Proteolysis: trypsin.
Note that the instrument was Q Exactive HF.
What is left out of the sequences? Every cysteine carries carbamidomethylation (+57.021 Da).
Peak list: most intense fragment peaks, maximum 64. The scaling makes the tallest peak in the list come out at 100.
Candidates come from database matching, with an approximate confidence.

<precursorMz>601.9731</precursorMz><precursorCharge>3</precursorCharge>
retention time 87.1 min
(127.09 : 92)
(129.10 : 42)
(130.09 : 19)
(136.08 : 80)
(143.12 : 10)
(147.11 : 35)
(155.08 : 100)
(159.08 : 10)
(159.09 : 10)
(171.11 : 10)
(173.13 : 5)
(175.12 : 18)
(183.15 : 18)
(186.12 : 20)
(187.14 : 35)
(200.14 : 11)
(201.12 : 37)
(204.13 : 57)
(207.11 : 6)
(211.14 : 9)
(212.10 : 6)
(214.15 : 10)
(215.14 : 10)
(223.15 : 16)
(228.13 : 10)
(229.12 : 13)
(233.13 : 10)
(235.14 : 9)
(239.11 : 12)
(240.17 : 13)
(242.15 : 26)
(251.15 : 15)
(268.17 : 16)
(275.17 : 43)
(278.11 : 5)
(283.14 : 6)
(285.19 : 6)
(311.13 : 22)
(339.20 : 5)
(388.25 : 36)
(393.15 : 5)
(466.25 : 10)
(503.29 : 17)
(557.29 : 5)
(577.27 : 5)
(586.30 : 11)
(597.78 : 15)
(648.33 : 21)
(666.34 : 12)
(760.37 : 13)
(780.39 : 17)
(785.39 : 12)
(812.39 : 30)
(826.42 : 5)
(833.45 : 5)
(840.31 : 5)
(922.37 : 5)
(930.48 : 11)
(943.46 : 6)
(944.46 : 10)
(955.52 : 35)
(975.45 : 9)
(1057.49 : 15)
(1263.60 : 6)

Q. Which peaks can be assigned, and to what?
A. 147.11 = y(1) +K, 204.13 = y(2) +G, 275.17 = y(3) +A, 388.25 = y(4) +L, 503.29 = y(5) +D, 666.34 = y(6) +Y, 780.39 = y(7) +N, 943.46 = y(8) +Y, 1057.49 = y(9) +N, 597.78 = y(10)^2 +H, 155.08 = b(2) +GP, 268.17 = b(3) +L, 129.10 = y(1)-18, 130.09 = y(1)-17, 186.12 = y(2)-18, 648.33 = y(6)-18, 760.37 = y(13)-17^2, 127.09 = a(2), 240.17 = a(3), 183.15 = int PL-28, 187.14 = int LT-28, 201.12 = int DL-28, 211.14 = int PL, 214.15 = int LQ-28, 215.14 = int LT, 229.12 = int DL, 239.11 = int TH, 242.15 = int LQ, 278.11 = int NY, 339.20 = int PLQ, 136.08 = imm. Y

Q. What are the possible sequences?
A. GPLQLTHNYNYDLAGK
Confidence in the match: 99%